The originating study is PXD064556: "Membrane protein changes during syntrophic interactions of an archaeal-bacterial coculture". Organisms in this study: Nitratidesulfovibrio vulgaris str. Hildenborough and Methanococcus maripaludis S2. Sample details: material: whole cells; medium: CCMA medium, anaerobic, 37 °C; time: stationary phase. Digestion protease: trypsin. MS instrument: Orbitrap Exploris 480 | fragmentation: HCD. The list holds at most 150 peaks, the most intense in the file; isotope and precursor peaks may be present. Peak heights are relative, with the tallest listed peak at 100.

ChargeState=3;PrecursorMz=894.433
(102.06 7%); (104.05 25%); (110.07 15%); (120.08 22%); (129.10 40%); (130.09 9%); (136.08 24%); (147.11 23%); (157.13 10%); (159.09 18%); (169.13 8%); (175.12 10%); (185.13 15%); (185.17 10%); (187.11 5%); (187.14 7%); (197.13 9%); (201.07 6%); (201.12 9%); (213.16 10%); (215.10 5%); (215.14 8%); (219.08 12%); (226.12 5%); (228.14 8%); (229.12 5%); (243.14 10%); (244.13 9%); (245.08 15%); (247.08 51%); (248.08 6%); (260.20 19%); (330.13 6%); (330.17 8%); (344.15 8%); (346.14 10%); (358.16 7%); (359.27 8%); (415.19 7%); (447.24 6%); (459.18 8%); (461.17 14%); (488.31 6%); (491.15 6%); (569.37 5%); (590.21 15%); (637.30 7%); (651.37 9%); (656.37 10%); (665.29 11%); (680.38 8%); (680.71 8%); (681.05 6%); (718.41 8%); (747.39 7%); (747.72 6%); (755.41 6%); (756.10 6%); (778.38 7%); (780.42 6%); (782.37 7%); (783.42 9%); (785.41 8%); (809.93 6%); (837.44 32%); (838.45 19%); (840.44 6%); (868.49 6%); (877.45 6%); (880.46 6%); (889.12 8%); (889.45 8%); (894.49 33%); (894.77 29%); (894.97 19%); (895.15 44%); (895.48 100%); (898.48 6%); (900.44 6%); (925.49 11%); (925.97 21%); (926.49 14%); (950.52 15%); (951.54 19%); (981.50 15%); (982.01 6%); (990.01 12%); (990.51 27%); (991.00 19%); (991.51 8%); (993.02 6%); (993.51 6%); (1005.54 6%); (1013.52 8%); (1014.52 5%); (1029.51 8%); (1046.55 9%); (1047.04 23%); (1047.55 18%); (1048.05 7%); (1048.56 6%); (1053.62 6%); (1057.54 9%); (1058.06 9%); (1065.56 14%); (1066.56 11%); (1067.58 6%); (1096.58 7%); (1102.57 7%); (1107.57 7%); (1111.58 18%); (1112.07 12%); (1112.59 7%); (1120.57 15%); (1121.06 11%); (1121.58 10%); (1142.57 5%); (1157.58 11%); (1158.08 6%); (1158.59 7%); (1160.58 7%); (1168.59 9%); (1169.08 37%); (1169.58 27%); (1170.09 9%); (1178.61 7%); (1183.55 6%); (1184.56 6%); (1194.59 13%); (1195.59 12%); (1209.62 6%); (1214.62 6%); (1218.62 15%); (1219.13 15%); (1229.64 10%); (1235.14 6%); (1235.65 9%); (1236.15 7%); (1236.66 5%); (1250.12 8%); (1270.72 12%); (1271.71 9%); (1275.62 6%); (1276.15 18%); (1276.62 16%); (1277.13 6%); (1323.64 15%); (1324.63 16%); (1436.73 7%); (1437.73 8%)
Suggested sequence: MDVDEIEGLDKLEEDLGEYEVLK, 0.99
Mods: none; Chemical formula: C116H185N25O45S; Share of listed intensity explained: 34%; Bond coverage: 20 of 22; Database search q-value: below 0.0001; Protein: ATP/GTP-binding site motif A (P-loop):Small GTP-binding protein domain (MMP0901, Q6LYT6); Precursor neutral mass: 2680.277 Da; Residues the ladder does not order: G8-L9, D10-K11
Fragment ions:
- y1, 147.11
- y2, 260.20
- y3, 359.27
- y4, 488.31
- y5, 651.37
- y6, 780.42
- y7, 837.44
- y8, 950.52
- y9, 1065.56
- y10, 1194.59
- y11, 1323.64
- y12, 1436.73
- y14^2, 840.44
- y16^2, 925.49
- y17^2, 990.01
- y18^2, 1046.55
- y20^2, 1168.59
- y22^2, 1275.62
- b2, 247.08
- b3, 346.14
- b4, 461.17
- b5, 590.21
- y1-H2O, 129.10
- y1-NH3, 130.09
- y17-NH3^2, 981.50
- y19-NH3^2, 1102.57
- y21-NH3^2, 1209.62
- a2, 219.08
- int. VDE, 344.15
- int. DEI, 358.16
- int. DVDE, 459.18
- imm(E), 102.06
- imm(M), 104.05
- imm(Y), 136.08
- b2 13C, 248.08
- y7 13C, 838.45
- y17-NH3^2 13C, 982.01
- y17^2 13C, 990.51
- y17^2 13C2, 991.00
- y17^2 13C3, 991.51
- y9 13C, 1066.56
- y10 13C, 1195.59
- y11 13C, 1324.63
- y12 13C, 1437.73